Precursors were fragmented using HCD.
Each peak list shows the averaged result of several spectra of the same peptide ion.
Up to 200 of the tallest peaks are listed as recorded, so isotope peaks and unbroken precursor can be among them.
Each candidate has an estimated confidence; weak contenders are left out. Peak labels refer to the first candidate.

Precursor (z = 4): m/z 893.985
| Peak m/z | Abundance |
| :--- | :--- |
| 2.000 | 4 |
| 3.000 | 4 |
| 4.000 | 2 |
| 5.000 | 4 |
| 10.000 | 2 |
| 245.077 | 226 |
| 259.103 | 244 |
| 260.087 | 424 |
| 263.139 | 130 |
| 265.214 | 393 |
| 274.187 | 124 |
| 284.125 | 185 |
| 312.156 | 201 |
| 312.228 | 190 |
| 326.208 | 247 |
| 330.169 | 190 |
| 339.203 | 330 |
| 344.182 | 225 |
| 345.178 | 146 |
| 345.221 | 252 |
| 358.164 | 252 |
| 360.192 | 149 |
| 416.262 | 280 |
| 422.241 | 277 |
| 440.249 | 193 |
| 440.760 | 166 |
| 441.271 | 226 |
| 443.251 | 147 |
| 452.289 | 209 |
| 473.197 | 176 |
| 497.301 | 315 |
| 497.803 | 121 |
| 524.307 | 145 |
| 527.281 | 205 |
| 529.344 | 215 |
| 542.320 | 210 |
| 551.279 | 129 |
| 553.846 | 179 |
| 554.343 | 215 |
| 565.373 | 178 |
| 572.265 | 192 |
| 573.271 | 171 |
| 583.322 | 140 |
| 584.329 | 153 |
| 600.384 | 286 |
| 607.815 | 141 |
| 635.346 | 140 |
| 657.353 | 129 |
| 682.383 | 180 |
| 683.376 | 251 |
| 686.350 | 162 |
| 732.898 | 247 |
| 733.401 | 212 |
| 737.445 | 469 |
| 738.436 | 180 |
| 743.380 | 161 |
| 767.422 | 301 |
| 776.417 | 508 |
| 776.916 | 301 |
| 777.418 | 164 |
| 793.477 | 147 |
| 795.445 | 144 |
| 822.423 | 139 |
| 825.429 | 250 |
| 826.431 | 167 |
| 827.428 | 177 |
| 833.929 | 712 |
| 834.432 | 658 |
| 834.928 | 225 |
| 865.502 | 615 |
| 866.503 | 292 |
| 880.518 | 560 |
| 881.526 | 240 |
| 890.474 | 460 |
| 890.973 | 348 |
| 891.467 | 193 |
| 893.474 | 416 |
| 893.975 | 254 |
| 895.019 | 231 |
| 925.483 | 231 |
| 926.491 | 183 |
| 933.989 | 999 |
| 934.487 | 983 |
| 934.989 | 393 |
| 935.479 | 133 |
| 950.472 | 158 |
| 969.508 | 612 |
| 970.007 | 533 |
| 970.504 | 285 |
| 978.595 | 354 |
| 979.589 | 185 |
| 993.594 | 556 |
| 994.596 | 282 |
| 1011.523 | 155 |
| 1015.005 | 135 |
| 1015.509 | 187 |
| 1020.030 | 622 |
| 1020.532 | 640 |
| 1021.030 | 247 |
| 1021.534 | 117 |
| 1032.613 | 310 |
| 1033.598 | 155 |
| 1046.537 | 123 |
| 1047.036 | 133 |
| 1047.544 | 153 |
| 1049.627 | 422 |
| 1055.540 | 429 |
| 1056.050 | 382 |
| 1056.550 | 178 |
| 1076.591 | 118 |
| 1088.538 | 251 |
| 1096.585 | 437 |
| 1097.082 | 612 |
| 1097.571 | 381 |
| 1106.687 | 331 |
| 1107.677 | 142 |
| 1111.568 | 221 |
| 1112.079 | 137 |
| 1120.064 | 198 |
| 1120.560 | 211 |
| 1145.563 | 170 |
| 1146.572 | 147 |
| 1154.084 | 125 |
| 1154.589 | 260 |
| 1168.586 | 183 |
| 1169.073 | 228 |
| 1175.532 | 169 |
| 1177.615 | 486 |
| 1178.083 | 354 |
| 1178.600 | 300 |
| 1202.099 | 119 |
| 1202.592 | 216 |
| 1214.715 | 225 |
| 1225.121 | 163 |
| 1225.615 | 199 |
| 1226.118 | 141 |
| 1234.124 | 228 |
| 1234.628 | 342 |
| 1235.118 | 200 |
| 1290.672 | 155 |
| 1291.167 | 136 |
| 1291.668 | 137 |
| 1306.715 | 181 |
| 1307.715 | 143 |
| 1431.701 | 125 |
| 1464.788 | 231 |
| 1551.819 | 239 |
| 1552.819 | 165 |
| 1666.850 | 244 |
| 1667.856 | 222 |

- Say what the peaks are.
  274.19 y2 | 345.22 y3 | 416.26 y4 | 529.34 y5 | 600.38 y6 | 737.45 y7 | 865.50 y8 | 978.60 y9 | 1049.63 y10 | 1306.72 y12 | 1464.79 y14 | 732.90 y14 2+ | 1551.82 y15 | 776.42 y15 2+ | 1666.85 y16 | 833.93 y16 2+ | 890.47 y17 2+ | 933.99 y18 2+ | 969.51 y19 2+ | 1020.03 y20 2+ | 1055.54 y21 2+ | 1120.06 y22 2+ | 1234.12 y24 2+ | 1290.67 y25 2+ | 312.23 b3 | 441.27 b4 | 542.32 b5 | 767.42 b7 | 880.52 b8 | 993.59 b9 | 1106.69 b10 | 1032.61 y10-NH3 | 825.43 y16-NH3 2+ | 925.48 y18-NH3 2+ | 1011.52 y20-NH3 2+ | 1046.54 y21-H2O 2+ | 1111.57 y22-NH3 2+ | 1168.59 y23-H2O 2+ | 1225.12 y24-H2O 2+ | 524.31 b5-H2O | 893.98 precursor 4+ | 245.08 int DE | 260.09 int DSG | 312.16 int VET-H2O | 330.17 int VET | 339.20 int PQI | 358.16 int LDE | 440.25 int TPQI | 443.25 int LVET | 452.29 int PQIL | 565.37 int PQILI | 733.40 y14 2+ iso1 | 738.44 y7 iso1 | 776.92 y15 2+ iso1 | 777.42 y15 2+ iso2 | 834.43 y16 2+ iso1 | 834.93 y16 2+ iso2 | 866.50 y8 iso1 | 881.53 b8 iso1 | 890.97 y17 2+ iso1 | 891.47 y17 2+ iso2 | 934.49 y18 2+ iso1 | 934.99 y18 2+ iso2 | 935.48 y18 2+ iso3 | 970.01 y19 2+ iso1 | 970.50 y19 2+ iso2 | 979.59 y9 iso1 | 994.60 b9 iso1 | 1020.53 y20 2+ iso1 | 1021.03 y20 2+ iso2 | 1021.53 y20 2+ iso3 | 1047.04 y21-H2O 2+ iso1 | 1047.54 y21-H2O 2+ iso2 | 1056.05 y21 2+ iso1 | 1056.55 y21 2+ iso2 | 1107.68 b10 iso1 | 1112.08 y22-NH3 2+ iso1 | 1120.56 y22 2+ iso1 | 1169.07 y23-H2O 2+ iso1 | 1225.62 y24-H2O 2+ iso1 | 1226.12 y24-H2O 2+ iso2 | 1234.63 y24 2+ iso1 | 1235.12 y24 2+ iso2 | 1291.17 y25 2+ iso1 | 1291.67 y25 2+ iso2 | 1307.72 y12 iso1 | 1552.82 y15 iso1 | 1667.86 y16 iso1

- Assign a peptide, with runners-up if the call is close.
  VLVETPQILILDEATASIDSGTEQAIQHALAAVR (confident, 99%)